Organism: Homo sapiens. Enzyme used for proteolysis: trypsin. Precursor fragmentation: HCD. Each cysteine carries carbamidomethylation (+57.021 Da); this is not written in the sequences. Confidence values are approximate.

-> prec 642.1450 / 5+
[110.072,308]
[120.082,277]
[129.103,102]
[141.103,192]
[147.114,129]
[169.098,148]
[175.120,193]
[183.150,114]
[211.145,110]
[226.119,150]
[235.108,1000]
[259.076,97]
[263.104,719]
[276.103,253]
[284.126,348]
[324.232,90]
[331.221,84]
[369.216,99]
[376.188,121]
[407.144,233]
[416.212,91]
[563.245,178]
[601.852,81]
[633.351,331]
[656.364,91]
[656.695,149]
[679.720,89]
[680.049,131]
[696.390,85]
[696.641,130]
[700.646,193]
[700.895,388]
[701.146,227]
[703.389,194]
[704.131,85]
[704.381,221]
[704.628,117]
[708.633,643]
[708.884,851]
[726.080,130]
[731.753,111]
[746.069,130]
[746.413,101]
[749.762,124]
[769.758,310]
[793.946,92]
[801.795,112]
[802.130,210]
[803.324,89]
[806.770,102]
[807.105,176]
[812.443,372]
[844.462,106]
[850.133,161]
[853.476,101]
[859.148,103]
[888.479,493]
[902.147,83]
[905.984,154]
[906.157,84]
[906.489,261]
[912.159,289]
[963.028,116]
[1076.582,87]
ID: DFLPADIQAQFAISRELIRNIYNSFHK (fairly confident, 90%)
Calculated monoisotopic mass: 3205.6673 Da
Precursor mass error: +6.6 ppm
Explained intensity: 38%
Bond coverage: 10 of 26
From protein: Sorting nexin-8 (SNX8, Q9Y5X2)
Organism: Homo sapiens
Observed mass: 3205.689 Da
Order taken from the database: D1-F2, F11-H26
Peak assignments: 235.108 (a2), 263.104 (b2), 888.479 (y22(3+)), 812.443 (y20(3+)), 284.126 (PAD internal), 769.758 (y19(3+)), 110.072 (imm(H)), 912.159 (y23(3+)), 120.082 (imm(F)), 703.389 (y17(3+)), 850.133 (y21(3+)), 746.069 (y18(3+)), 147.114 (y1), 376.188 (b3), 129.103 (y1-H2O)